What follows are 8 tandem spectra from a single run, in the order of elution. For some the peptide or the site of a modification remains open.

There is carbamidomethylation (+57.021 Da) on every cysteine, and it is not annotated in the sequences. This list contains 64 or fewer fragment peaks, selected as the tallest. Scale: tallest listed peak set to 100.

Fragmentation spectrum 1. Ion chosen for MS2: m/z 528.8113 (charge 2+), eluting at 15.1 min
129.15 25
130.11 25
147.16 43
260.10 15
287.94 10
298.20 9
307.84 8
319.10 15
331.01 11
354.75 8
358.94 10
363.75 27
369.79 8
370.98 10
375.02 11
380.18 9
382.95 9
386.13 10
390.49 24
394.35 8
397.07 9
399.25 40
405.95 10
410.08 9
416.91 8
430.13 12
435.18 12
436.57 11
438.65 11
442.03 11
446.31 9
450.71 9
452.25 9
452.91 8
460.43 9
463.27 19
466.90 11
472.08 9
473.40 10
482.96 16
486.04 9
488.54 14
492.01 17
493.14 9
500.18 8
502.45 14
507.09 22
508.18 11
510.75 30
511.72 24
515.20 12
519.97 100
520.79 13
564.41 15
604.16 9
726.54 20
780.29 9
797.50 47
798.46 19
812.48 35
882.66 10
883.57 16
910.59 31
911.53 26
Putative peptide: not identified

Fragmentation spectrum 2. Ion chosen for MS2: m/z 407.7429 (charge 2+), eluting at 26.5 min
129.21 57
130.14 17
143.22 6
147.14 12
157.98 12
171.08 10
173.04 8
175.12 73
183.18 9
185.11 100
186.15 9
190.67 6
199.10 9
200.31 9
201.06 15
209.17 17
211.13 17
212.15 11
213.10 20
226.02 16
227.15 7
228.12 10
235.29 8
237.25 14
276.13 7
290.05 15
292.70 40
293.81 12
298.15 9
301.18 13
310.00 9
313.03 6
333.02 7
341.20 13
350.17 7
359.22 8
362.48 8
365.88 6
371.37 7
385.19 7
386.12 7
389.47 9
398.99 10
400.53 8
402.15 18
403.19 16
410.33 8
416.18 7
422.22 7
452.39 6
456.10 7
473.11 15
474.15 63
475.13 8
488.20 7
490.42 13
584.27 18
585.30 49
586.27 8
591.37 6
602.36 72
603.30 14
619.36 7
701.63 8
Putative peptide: LVQALDR, probability 95%
Modified residues: none
Monoisotopic mass: 813.4709 Da
Order not shown by the fragments: L1-V2
Annotation:
a2 185.11
y1 175.12
y5 602.36
y4 474.15
y5-NH3 585.30
b2 213.10
y5-H2O 584.27
y3 403.19
y2 290.05
y5+i 603.30
b3 341.20
precursor-H2O^2 398.99
y4+i 475.13
y5-NH3+i 586.27
y3-H2O 385.19

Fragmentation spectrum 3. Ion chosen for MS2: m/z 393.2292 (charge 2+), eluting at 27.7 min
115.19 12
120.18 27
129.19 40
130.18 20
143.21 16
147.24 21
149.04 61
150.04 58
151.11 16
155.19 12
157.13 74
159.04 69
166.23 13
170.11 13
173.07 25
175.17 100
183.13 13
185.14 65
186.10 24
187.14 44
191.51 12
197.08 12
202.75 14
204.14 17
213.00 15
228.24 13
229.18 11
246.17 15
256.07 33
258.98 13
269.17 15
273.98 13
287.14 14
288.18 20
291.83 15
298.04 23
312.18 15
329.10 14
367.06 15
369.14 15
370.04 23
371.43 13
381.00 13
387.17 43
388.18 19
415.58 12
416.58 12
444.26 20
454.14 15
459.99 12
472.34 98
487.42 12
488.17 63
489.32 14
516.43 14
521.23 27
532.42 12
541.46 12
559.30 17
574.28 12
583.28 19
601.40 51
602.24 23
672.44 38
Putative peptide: IAITPDR, probability 85%
Modified residues: none
Monoisotopic mass: 784.4443 Da
Order not shown by the fragments: P5-D6
Annotation:
y1 175.17
a2 or y1-H2O 157.13
b2 185.14
y4 488.17
y5 601.40
y3 387.17
y6 672.44
b3 298.04
y5+i 602.24
y4+i 489.32

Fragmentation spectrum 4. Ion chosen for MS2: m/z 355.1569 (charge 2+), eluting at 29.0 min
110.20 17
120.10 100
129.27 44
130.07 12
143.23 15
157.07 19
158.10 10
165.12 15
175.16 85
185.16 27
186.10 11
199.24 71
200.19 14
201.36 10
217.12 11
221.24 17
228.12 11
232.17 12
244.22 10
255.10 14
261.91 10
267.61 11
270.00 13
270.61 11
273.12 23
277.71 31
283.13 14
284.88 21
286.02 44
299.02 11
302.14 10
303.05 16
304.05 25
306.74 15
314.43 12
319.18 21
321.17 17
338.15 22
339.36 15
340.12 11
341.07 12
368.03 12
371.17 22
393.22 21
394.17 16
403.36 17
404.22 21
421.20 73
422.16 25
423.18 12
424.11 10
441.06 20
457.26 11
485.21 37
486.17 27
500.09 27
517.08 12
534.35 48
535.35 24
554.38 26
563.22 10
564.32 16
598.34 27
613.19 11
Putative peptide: unknown

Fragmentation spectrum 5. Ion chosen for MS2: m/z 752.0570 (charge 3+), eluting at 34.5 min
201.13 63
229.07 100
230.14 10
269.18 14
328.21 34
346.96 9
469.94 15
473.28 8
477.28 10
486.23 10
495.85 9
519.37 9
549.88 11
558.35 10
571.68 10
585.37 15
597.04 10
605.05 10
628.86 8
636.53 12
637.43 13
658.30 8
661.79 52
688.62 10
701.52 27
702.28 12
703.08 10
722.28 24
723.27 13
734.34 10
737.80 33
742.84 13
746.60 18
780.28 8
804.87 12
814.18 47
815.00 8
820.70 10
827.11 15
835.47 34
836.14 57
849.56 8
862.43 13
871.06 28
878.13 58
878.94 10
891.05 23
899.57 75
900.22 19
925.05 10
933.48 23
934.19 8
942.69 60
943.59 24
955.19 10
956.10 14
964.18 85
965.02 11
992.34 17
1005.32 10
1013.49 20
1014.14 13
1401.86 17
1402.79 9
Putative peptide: unassigned

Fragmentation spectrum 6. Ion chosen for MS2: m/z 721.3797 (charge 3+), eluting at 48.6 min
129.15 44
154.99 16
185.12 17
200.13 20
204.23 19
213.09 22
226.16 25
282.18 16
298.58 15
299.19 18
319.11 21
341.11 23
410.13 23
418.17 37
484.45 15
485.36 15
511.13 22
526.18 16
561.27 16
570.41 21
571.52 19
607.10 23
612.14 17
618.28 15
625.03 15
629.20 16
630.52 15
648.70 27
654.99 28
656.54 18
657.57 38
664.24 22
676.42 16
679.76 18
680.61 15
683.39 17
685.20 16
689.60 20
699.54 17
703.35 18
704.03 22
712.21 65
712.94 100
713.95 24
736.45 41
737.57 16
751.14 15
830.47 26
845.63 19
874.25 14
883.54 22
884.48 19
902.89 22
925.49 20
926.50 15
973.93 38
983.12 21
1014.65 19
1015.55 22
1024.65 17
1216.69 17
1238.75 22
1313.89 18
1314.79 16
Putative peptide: not identified

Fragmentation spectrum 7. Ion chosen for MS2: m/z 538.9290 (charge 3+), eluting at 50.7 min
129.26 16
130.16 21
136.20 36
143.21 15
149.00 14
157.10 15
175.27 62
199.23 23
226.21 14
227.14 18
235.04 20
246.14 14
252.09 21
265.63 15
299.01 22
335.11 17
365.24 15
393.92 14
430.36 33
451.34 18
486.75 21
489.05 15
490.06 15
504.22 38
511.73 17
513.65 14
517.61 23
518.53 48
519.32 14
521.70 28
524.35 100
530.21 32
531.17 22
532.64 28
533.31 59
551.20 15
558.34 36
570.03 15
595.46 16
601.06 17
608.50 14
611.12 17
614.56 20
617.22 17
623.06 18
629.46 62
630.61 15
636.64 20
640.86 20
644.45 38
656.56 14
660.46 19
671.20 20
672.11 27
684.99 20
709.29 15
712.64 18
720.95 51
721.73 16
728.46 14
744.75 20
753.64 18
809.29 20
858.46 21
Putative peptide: no reliable match

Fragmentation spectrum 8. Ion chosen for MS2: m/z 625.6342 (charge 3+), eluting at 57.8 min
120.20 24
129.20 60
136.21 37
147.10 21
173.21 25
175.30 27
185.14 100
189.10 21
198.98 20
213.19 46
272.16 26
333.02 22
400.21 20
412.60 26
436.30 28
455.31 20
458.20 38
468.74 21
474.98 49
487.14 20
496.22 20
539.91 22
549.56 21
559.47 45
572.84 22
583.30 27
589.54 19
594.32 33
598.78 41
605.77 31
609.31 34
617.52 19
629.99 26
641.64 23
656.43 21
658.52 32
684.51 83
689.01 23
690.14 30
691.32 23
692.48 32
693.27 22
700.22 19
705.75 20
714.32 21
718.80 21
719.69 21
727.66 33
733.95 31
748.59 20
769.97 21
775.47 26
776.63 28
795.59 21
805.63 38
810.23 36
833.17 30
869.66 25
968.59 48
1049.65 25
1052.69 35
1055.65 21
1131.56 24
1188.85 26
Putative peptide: HWDGPVKSYIEDCLR, probability 95%
Modified residues: only the fixed ones
Monoisotopic mass: 1873.8781 Da
Protein: Fructose-1,6-bisphosphatase class 1 (fbp, A9W1C8)
Order not shown by the fragments: D3-G4, P5-K7, I10-L14
Annotation:
y7 968.59
y6 805.63
imm Y 136.21
b9-H2O 1052.69
y5 or b6 692.48
y13^2 776.63
y1 175.30
y14^2 869.66
y8 1055.65
b4 496.22

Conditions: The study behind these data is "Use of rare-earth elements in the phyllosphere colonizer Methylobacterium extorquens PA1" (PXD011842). The sample under study is from Methylorubrum extorquens PA1. Experimental condition: strain: PA1; material: bacterial cells. Proteins were subjected to digestion with trypsin. Peptides were fragmented with HCD and the spectra were recorded on Orbitrap Fusion. Fragment masses are of low resolution, good to about 0.5 m/z.